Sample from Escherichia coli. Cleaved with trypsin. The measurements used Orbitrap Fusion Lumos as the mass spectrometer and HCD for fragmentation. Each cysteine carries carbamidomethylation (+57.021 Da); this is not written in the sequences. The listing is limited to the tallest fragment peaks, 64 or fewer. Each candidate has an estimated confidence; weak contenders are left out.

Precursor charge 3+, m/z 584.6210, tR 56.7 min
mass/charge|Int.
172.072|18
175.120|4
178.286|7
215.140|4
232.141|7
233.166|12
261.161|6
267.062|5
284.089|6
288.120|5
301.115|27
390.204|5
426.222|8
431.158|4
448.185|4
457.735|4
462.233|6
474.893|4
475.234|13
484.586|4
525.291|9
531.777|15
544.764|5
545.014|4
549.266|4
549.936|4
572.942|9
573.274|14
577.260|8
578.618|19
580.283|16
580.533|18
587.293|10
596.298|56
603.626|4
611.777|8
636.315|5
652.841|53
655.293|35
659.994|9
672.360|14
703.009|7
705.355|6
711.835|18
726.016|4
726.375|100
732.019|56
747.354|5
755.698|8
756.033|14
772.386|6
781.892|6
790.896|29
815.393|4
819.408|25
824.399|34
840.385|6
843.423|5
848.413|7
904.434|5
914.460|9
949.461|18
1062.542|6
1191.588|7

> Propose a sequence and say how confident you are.
NGEFIEITE[+14.0157]KDTEGR [fairly confident, 90%]

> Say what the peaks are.
726.375: y12++
596.298: y10++
652.841: y11++
790.896: y13++
301.115: b3
819.408: y14++
578.618: parent-H2O+++
949.461: y8
172.072: b2
531.777: y9++
475.234: y8++
233.166: int(FI-CO)
587.293: y10-H2O++
577.260: y5
1191.588: y10
848.413: y7
232.141: y2
705.355: y6
462.233: y4
284.089: b3-NH3
781.892: y13-H2O++
1062.542: y9
261.161: int(FI)
288.120: int(TEG)
390.204: int(EFI)
448.185: b4
431.158: b4-NH3
215.140: int(IT)
175.120: y1
484.586: y12+++